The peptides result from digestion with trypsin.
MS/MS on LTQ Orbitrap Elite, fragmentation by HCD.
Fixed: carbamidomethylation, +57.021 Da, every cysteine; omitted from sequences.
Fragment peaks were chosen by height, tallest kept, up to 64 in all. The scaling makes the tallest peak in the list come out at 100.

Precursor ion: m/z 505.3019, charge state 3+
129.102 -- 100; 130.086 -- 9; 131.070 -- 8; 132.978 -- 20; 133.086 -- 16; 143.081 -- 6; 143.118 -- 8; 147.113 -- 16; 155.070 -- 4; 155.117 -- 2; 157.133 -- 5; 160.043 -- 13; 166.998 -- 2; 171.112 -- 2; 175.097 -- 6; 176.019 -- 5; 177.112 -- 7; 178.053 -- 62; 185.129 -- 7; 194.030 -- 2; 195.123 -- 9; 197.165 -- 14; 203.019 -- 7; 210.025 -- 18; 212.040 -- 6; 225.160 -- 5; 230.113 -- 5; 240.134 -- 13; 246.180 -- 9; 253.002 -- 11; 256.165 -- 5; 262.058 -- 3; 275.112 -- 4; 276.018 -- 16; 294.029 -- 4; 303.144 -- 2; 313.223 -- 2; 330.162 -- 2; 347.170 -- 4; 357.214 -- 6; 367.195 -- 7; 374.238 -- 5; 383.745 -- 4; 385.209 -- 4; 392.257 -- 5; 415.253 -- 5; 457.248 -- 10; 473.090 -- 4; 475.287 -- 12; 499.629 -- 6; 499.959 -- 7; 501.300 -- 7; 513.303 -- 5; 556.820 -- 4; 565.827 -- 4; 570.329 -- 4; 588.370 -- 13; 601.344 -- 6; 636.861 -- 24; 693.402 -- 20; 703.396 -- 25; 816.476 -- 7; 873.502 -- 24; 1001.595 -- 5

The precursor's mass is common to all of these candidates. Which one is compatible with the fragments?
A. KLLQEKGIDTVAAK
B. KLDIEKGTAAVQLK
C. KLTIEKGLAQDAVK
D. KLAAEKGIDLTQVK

Answer: D (KLAAEKGIDLTQVK).

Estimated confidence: high, 99%
Fragment ions:
129.102 y1-H2O
130.086 y1-NH3
147.113 y1
225.160 b2-NH3
246.180 y2
256.165 internal-LAA
313.223 b3
330.162 internal-DLT
357.214 y3-NH3
374.238 y3
385.209 internal-LAAE
475.287 y4
499.629 parent-NH3 3+
499.959 parent-NH3 3+ M+1
501.300 y9 2+
513.303 b5
556.820 y10-H2O 2+
565.827 y10 2+
588.370 y5
601.344 y11 2+
636.861 y12 2+
693.402 y13 2+
703.396 y6
816.476 y7
873.502 y8
1001.595 y9